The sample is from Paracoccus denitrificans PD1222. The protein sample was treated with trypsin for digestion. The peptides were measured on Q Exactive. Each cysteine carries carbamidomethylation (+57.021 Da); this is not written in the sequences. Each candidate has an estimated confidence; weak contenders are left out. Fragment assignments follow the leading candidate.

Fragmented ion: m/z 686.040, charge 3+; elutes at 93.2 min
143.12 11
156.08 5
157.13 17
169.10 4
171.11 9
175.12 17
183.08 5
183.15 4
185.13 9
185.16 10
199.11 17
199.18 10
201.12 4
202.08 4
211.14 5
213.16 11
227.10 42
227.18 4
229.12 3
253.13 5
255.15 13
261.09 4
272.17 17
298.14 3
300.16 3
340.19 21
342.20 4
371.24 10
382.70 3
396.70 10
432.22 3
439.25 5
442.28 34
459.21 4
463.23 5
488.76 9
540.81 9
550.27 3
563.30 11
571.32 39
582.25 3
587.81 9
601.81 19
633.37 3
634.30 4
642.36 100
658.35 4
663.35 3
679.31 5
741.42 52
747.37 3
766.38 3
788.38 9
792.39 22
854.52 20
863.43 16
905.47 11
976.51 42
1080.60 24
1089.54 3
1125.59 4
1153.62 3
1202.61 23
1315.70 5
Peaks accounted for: 642.36 is y6, 741.42 is y7, 227.10 is internal-PE, 976.51 is b9, 571.32 is y5, 442.28 is y4, 1080.60 is y10, 1202.61 is b11, 792.39 is b7, 340.19 is internal-PEI, 854.52 is y8, 601.81 is b11++, 199.11 is internal-PE-CO, 175.12 is y1, 157.13 is internal-LA-CO, 272.17 is y2, 255.15 is y2-NH3, 143.12 is internal-VA-CO, 905.47 is b8, 213.16 is internal-IV, 396.70 is b7++, 371.24 is y3, 185.16 is internal-IV-CO, 540.81 is y10++, 488.76 is b9++, 171.11 is internal-VA, 185.13 is internal-LA, 211.14 is b2, 1315.70 is b12, 679.31 is internal-PLDSHE, 439.25 is b4, 201.12 is internal-LD-CO, 658.35 is b12++, 169.10 is internal-AP, 342.20 is internal-EIV, 183.15 is a2, 550.27 is internal-PLDSH, 229.12 is internal-LD, 300.16 is internal-VAE, 663.35 is b6, 298.14 is internal-APE
Possible sequences:
  LPLDSHELAPEIVAEAVPR | 99%
Calculated mass: 2055.1001 Da | Explained intensity: 85% | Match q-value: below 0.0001 | Source protein: Mucoidy inhibitor MuiA family protein (Pden_2776, A1B5R6) | Taxon: Paracoccus denitrificans | Measured neutral mass: 2055.098 Da | Order not shown by the fragments: L1-P2, L3-D4, S5-H6, P10-E11